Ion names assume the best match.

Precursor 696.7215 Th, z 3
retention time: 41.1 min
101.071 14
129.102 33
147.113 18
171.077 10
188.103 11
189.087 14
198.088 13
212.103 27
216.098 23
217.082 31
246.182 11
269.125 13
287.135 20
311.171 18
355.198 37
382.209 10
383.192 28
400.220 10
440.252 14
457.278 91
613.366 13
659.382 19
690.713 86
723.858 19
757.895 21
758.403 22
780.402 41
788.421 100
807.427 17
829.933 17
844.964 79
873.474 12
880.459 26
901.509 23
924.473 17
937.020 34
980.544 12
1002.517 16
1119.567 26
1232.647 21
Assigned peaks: y1 147.113; y2 246.182; y4 457.278; y6 613.366; y14²⁺ 788.421; y15²⁺ 844.964; y16²⁺ 901.509; y17²⁺ 937.020; y18²⁺ 980.544; b2 216.098; b3 287.135; b4 400.220; y1-H2O 129.102; y4-NH3 440.252; b2-H2O 198.088; b3-H2O 269.125; b4-H2O 382.209; b4-NH3 383.192; b14-H2O²⁺ 757.895; b15-H2O²⁺ 807.427; a1 101.071; a2 188.103; precursor-H2O³⁺ 690.713; internal-PN 212.103; internal-VPN 311.171; b14-H2O²⁺+i 758.403
Putative peptide: QSAIIGNILRDMYGVPNVK, 0.90
Elemental formula: C92H154N26O27S | Calculated mass: 2087.1197 Da | Explained intensity: 71% | Bond coverage: 9 of 18 | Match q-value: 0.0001 | Protein: Small ribosomal subunit protein uS15 (rps15, Q6LWX5) | Location: 46-64 | Neutral mass: 2087.143 Da | Residues whose order the peaks leave open: G6-Y13, G14-V15, P16-N17

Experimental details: Organisms in this study: Nitratidesulfovibrio vulgaris str. Hildenborough and Methanococcus maripaludis S2. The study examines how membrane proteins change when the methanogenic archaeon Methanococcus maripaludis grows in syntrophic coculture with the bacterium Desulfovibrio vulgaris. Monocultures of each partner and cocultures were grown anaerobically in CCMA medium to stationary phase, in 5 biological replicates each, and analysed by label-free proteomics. Recorded for this sample: treatment: monoculture; material: whole cells; medium: CCMA medium, anaerobic, 37 °C; time: stationary phase. Digested with trypsin. Fragmentation by HCD; spectra measured on Orbitrap Exploris 480.